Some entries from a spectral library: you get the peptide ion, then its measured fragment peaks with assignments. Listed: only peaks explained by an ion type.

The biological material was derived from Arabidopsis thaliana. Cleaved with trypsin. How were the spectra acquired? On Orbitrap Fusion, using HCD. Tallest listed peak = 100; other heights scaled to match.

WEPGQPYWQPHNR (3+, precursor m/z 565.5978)
	1097.529:72 = y8
	1000.473:12 = y7
	837.411:33 = y6
	729.338:7 = int. PGQPYW
	690.333:9 = y11++
	681.822:10 = y11-NH3++
	651.333:24 = y5
	634.303:7 = y5-NH3
	604.789:20 = y9-NH3++
	581.239:4 = b5-NH3
	575.266:8 = int. QPYW
	549.268:28 = y8++
	543.258:10 = int. PGQPY
	523.274:100 = y4
	506.246:8 = y4-NH3
	460.558:9 = y11+++
	447.200:6 = int. PYW
	426.222:6 = y3
	380.195:8 = int. PGQP
	350.151:7 = int. YW
	316.129:19 = b2
	315.146:6 = int. WQ
	289.165:4 = y2
	288.134:27 = a2
	283.140:59 = int. PGQ
	262.140:6 = y4++
	261.123:13 = int. PY
	235.118:4 = int. PH
	233.128:17 = int. PY-CO
	186.086:5 = int. GQ
	175.119:9 = y1
	159.091:43 = immonium W
	155.081:9 = int. PG
	136.075:7 = immonium Y
	101.071:19 = immonium Q
Match probability: 99%

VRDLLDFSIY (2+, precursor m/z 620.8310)
	1059.581:20 = b9
	1031.587:28 = a9
	946.498:93 = b8
	928.488:100 = b8-H2O
	918.505:19 = a8
	859.466:21 = b7
	712.398:69 = b6
	694.388:3 = b6-H2O
	597.372:20 = b5
	569.379:4 = a5
	484.286:7 = b4
	473.750:4 = b8++
	464.747:4 = b8-H2O++
	430.239:2 = b7++
	371.203:4 = b3
	356.700:4 = b6++
	350.132:3 = int. DFS
	332.123:8 = int. DFS-H2O
	295.165:16 = y2
	277.152:2 = y2-H2O
	239.148:2 = b2-NH3
	235.107:6 = int. FS
	229.118:3 = int. DL
	217.097:6 = int. FS-H2O
	201.123:7 = int. SI
	182.081:40 = y1
	173.128:12 = int. SI-CO
	136.075:24 = immonium Y
	120.080:29 = immonium F
	86.096:50 = immonium L/I
Match probability: 99%

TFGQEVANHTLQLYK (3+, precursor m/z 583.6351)
	1087.585:15 = y9
	1016.551:8 = y8
	902.497:7 = y7
	765.461:8 = y6
	750.896:34 = y13++
	742.885:6 = y13-NH3++ isotope
	742.379:6 = y13-NH3++
	664.402:6 = y5
	658.854:9 = y11++ isotope
	658.353:7 = y11++
	593.835:10 = y10++
	544.293:5 = y9++
	423.261:8 = y3
	310.176:14 = y2
	249.123:14 = b2
	221.128:100 = a2
	186.087:12 = int. GQ
	147.112:10 = y1
	136.075:10 = immonium Y
	130.086:6 = y1-NH3
	129.102:4 = y1-H2O
	120.080:16 = immonium F
	110.071:4 = immonium H
	101.070:3 = immonium Q
Match probability: 99%

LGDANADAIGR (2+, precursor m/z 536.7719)
	959.470:82 = y10
	942.445:8 = y10-NH3
	941.461:4 = y10-H2O
	902.448:43 = y9
	885.423:4 = y9-NH3
	787.419:56 = y8
	770.392:5 = y8-NH3
	728.332:3 = b8
	716.381:100 = y7
	699.354:13 = y7-NH3
	602.336:81 = y6
	542.265:4 = b6
	531.298:92 = y5
	525.239:6 = b6-NH3
	514.271:3 = y5-NH3
	471.229:6 = b5
	454.201:22 = b5-NH3
	416.269:68 = y4
	372.158:6 = int. DANA
	358.694:3 = y7++
	358.142:4 = int. GDAN
	357.183:10 = b4
	345.230:17 = y3
	339.172:3 = b4-H2O
	329.187:13 = a4
	328.202:3 = y3-NH3
	301.119:7 = int. DAN
	286.144:62 = b3
	258.112:3 = int. ADA
	244.096:7 = int. GDA
	232.144:30 = y2
	215.117:5 = y2-NH3
	187.074:7 = int. DA
	186.090:8 = int. AN
	175.121:9 = y1
	173.058:3 = int. GD
	171.115:27 = b2
	159.078:9 = int. DA-CO
	158.095:4 = y1-NH3
	143.120:12 = a2
	88.040:3 = immonium D
	86.097:98 = immonium L/I
Match probability: 99%

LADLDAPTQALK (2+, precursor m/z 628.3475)
	1142.609:17 = y11
	1071.568:61 = y10
	956.541:27 = y9
	843.459:94 = y8
	728.432:68 = y7
	657.393:82 = y6
	528.262:6 = b5
	511.288:12 = int. PTQAL
	415.183:15 = int. ADLD
	413.236:7 = b4
	398.201:13 = int. APTQ
	385.248:10 = a4
	344.146:14 = int. DLD
	331.233:7 = y3
	327.167:8 = int. PTQ
	300.156:100 = b3
	260.198:9 = y2
	229.118:16 = int. DL
	201.123:37 = int. DL-CO
	185.128:37 = b2
	157.133:50 = a2
	147.112:8 = y1
	130.086:5 = y1-NH3
	129.102:7 = y1-H2O
Match probability: 99%

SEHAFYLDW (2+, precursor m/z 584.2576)
	963.416:36 = b8
	848.389:24 = b7
	820.396:9 = a7
	735.306:80 = b6
	717.303:8 = b6-H2O
	707.312:34 = a6
	572.245:91 = b5
	554.235:6 = b5-H2O
	544.250:26 = a5
	519.232:9 = int. HAFY
	467.212:7 = y7-H2O++
	425.177:92 = b4
	407.167:6 = b4-H2O
	397.183:13 = a4
	392.184:4 = int. YLD
	382.175:6 = int. AFY
	356.172:10 = int. HAF
	354.141:68 = b3
	336.130:21 = b3-H2O
	320.124:88 = y2
	302.113:28 = y2-H2O
	229.118:10 = int. LD
	209.103:21 = int. HA
	205.097:100 = y1
	187.086:5 = y1-H2O
	181.109:5 = int. HA-CO
	159.091:58 = immonium W
	136.076:17 = immonium Y
	120.081:8 = immonium F
	110.071:21 = immonium H
	86.096:25 = immonium L/I
Match probability: 99%